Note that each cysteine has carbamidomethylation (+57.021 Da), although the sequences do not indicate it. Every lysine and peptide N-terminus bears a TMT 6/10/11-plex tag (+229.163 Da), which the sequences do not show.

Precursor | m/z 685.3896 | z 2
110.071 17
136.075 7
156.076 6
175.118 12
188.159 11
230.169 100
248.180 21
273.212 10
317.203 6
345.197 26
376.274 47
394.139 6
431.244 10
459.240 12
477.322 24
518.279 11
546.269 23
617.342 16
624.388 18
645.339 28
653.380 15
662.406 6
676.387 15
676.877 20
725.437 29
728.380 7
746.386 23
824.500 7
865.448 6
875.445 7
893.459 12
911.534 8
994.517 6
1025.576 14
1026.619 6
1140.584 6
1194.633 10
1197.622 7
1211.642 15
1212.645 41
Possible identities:
1) DNSVTFTK - confident
Mods: only the fixed ones
Monoisotopic mass: 1368.7655 Da
Error: -0.6 ppm
Intensity explained: 70%
Backbone bonds with an ion: 7 of 7
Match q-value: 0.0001
Protein's organism: Mus musculus
Measured neutral mass: 1368.765 Da
Peak identities:
230.169: intact tag
376.274: y1
725.437: y4
645.339: b4
345.197: b1
477.322: y2
546.269: b3
746.386: b5
676.877: precursor-NH3++
624.388: y3
617.342: a4
676.387: precursor-H2O++
1025.576: y7
459.240: b2
893.459: b6
518.279: a3
431.244: a2
911.534: y6
875.445: b6-H2O
728.380: b5-H2O
824.500: y5
994.517: b7
317.203: a1

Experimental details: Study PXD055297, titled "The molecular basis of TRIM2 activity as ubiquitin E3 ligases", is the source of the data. Organisms in this study: Homo sapiens and Mus musculus. Conditions of this sample: method: TMT isobaric labelling, high pH reversed-phase fractionation, nanoLC-MS/MS DDA; fraction: fraction 11. Enzymatic digestion was performed using trypsin. The experiment used HCD for fragmentation.